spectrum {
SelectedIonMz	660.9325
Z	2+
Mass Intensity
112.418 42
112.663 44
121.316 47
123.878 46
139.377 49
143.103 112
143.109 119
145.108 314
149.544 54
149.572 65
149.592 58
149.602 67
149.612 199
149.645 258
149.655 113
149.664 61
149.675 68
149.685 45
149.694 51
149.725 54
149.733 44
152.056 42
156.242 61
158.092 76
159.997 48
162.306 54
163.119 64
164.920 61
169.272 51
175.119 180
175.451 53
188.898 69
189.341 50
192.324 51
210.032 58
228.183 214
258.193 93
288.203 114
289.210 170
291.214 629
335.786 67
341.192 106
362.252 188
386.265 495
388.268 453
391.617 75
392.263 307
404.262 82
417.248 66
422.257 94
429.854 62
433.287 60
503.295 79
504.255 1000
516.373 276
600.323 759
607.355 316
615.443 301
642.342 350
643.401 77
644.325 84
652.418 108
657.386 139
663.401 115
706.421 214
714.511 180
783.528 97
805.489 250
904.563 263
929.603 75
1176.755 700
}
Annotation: {"y1 +K[iTRAQ4plex]": 291.214, "y2 +T": 392.263, "y4 +SQ": 607.355, "y5 +V": 706.421, "y6 +V": 805.489, "y7 +V": 904.563, "b2 +[iTRAQ4plex]-K[iTRAQ4plex]V": 516.373, "b3 +V": 615.443, "b4 +V": 714.511, "b6 +SQ": 929.603, "y3-NH3": 503.295, "b5-H2O": 783.528, "prec-NH3++": 652.418, "cleaved tag": 145.108}
Interpretation: [iTRAQ4plex]-K[iTRAQ4plex]VVVSQTK[iTRAQ4plex]
Confidence: very high, 99%
Alternatives: n/a
PTMs: an iTRAQ 4-plex tag on the N-terminus, an iTRAQ 4-plex tag on K1 and an iTRAQ 4-plex tag on K8
Calculated monoisotopic mass: 1319.8502 Da
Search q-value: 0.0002
Protein match: Nucleolin (Ncl, P09405)
Protein positions: 63-70
Protein's organism: Mus musculus

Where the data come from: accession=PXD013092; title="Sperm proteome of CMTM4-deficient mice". Species of origin: Mus musculus. Sample details: material: sperm; itraq mix: Cmtm4 knockout and wild type. Peptides were produced with trypsin as the protease. Spectrometer: Q Exactive.